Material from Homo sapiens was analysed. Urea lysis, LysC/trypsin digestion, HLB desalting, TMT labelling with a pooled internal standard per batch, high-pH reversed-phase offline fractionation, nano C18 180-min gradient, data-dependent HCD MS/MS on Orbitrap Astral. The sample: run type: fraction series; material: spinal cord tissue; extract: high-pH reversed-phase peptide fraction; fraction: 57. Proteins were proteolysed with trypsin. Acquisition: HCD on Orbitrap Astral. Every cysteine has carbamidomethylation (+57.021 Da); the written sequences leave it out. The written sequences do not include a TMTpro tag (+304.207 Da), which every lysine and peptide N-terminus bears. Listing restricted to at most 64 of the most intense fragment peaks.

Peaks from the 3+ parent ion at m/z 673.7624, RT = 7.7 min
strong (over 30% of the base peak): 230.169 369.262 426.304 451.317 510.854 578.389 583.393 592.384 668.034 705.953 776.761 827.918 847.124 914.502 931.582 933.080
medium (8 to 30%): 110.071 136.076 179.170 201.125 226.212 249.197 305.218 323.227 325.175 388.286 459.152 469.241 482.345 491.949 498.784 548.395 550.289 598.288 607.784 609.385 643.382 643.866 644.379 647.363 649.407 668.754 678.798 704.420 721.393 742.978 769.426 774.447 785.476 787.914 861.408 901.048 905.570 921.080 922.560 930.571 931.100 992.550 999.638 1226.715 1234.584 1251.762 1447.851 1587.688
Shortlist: {"KILGYINTGK": "99%"}
Modifications: only the fixed ones
Chemical formula: C75[13C]21H162N16[15N]6O23
Intensity explained: 18%
Bond coverage: 6 of 9
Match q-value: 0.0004
Protein: Aldehyde dehydrogenase, mitochondrial (ALDH2, P05091)
Position in protein: 369-378
Taxon: Homo sapiens
Precursor neutral mass: 2018.265 Da
Identified fragments: b7^2 at 705.953, b5^2 at 592.384, b4^2 at 510.854, b1^2 at 369.262, y1 at 451.317, y3 at 609.385, Imm-Y at 136.076, b3^2 at 482.345